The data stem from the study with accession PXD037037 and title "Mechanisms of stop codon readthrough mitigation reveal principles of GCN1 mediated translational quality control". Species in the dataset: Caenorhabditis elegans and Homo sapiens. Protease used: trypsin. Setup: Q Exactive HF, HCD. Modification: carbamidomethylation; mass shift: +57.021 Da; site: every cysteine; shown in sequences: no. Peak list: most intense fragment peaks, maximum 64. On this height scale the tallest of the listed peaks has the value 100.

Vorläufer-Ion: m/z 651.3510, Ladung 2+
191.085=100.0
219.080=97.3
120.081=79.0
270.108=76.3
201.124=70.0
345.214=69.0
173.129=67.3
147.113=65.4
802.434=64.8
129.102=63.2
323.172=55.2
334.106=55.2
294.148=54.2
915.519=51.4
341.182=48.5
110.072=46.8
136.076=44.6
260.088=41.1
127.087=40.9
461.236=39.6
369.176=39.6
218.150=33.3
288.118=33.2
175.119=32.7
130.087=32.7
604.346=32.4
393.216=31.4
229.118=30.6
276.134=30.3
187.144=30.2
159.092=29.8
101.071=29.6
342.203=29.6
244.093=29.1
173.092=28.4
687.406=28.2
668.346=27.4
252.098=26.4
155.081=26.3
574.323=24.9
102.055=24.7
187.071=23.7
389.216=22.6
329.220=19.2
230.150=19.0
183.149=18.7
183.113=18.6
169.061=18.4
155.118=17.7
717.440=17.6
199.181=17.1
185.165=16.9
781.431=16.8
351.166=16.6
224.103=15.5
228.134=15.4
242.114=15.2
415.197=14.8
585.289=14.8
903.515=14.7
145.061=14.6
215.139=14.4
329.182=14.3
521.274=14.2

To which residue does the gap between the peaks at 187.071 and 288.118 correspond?
Taking the difference yields 101.047, in agreement with threonine (T), residue mass 101.048.

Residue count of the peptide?
The peptide has 12 residues.

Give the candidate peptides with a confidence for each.
1. EGTVIDIINEAK | 99%

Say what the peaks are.
147.11 y1; 218.15 y2; 461.24 y4; 574.32 y5; 687.41 y6; 802.43 y7; 915.52 y8; 187.07 b2; 288.12 b3; 129.10 y1-H2O; 130.09 y1-NH3; 201.12 y2-NH3; 329.18 y3-H2O; 169.06 b2-H2O; 270.11 b3-H2O; 369.18 b4-H2O; 102.06 a1; 342.20 internal-IDI
Looks chimeric with: M[Oxidation]ADWLFQVM[Oxidation]K (2+, m/z 650.81): 219.08 b2; 294.15 y2; 334.11 b3; 393.22 y3; 521.27 y4; 668.35 y5; 781.43 y6